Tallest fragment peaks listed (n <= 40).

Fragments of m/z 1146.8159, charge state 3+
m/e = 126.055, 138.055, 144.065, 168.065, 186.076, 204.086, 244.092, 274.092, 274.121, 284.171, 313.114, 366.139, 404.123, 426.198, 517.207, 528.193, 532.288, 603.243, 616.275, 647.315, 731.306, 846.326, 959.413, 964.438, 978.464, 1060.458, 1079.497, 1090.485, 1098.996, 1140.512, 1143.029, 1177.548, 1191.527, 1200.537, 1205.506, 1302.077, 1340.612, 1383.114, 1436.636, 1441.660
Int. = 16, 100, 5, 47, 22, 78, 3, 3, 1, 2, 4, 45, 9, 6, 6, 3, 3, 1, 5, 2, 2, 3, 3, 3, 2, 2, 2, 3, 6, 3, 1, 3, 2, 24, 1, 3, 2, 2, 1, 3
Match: DQC[Carbamidomethyl]IVDDITYNVNDTFHK, glycosylated (about 1241 Da of glycan, composition uncertain)
Estimated confidence: good, 90%
Runners-up: none close
Neutral mass: 3437.426 Da
Peaks accounted for: {"138.055": "oxonium HexNAc fragment", "144.065": "oxonium HexNAc fragment", "168.065": "oxonium HexNAc-2H2O", "186.076": "oxonium HexNAc-H2O", "204.086": "oxonium HexNAc", "244.092": "b2", "274.121": "int(C[Carbamidomethyl]I)", "284.171": "y2", "366.139": "oxonium HexHexNAc", "404.123": "b3", "517.207": "b4", "528.193": "oxonium Hex2HexNAc", "532.288": "y4", "616.275": "b5", "647.315": "y5", "731.306": "b6", "846.326": "b7", "959.413": "b8", "1060.458": "b9", "1098.996": "Y0 2+", "1200.537": "Y1 2+", "1205.506": "b10-H2O", "1302.077": "Y2 2+", "1383.114": "Y3 2+", "1436.636": "b12"}

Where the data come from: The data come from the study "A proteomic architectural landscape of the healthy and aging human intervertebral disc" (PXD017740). The origin of the sample is Homo sapiens. Recorded for this sample: material: intervertebral disc; extract: 4M guanidine hydrochloride extract, tryptic peptides; fraction: high pH reversed-phase fraction 2. Protease for the digest: trypsin. Instrument: Orbitrap Fusion Lumos (fragmentation by HCD).